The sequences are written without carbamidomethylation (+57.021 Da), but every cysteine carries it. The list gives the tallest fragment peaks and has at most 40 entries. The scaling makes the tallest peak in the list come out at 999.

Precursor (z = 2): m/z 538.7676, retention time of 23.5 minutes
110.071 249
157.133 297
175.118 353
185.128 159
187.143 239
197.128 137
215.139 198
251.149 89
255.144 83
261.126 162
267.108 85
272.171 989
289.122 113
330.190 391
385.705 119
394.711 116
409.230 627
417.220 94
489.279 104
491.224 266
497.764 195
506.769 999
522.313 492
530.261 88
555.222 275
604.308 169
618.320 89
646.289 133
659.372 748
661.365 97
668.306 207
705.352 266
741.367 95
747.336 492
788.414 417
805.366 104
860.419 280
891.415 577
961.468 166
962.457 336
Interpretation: [+27.9949]-M[+15.9949]IEHLHPR
Conf.: 0.85
Mods: formylation on the N-terminus and oxidation on M1
Molecular formula: C46H73N15O13S
Precursor mass error: -2.5 ppm
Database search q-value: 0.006
Residues whose order the peaks leave open: M1-I2
Peak assignments: {"110.07": "immonium H", "175.12": "y1", "251.15": "HL internal", "255.14": "y2-NH3", "261.13": "a2", "267.11": "EH internal", "272.17": "y2", "289.12": "b2", "330.19": "y5++", "385.71": "y6-H2O++", "394.71": "y6++", "409.23": "y3", "491.22": "b4-CH4SO", "506.77": "p-CH4SO++", "522.31": "y4", "555.22": "b4", "604.31": "b5-CH4SO", "659.37": "y5", "668.31": "b5", "741.37": "b6-CH4SO", "788.41": "y6", "805.37": "b6"}

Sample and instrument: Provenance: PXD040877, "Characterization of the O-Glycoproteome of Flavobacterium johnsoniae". The biological material was derived from Flavobacterium johnsoniae UW101. The proteins had been digested by trypsin. Recorded on Orbitrap Fusion Lumos.